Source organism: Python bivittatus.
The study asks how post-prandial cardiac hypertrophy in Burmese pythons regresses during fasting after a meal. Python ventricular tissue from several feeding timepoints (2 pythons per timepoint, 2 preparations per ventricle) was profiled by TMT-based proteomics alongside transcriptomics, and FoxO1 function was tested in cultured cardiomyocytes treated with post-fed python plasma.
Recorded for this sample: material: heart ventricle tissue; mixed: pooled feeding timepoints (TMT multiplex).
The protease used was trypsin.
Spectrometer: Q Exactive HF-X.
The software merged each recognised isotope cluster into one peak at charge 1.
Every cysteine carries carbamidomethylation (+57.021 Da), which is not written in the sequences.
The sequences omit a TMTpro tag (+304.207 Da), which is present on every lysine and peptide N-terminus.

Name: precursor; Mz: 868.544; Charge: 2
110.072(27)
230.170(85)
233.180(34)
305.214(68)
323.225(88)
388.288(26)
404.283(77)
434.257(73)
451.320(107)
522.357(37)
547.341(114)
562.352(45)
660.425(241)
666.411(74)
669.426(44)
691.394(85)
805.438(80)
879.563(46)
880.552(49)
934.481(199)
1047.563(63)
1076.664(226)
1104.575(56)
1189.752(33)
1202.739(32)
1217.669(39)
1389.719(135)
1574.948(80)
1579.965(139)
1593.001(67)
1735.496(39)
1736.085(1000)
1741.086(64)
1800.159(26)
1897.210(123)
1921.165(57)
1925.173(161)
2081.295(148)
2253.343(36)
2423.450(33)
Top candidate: EIIPVTISQK [0.99]
Elemental formula: C67[13C]14H140N14[15N]4O22 | Explained intensity: 48% | Source protein: acetyl-CoA C-acetyltransferase (ACAT1, A0A9F2R6Q9) | Organism: Python bivittatus | Precursor neutral mass: 1735.073 Da
Fragment assignments: 451.320 is y1; 666.411 is y3; 1076.664 is y7; 1189.752 is y8; 434.257 is b1; 547.341 is b2; 660.425 is b3; 562.352 is y2-17; 1736.085 is prec; 305.214 is tag ion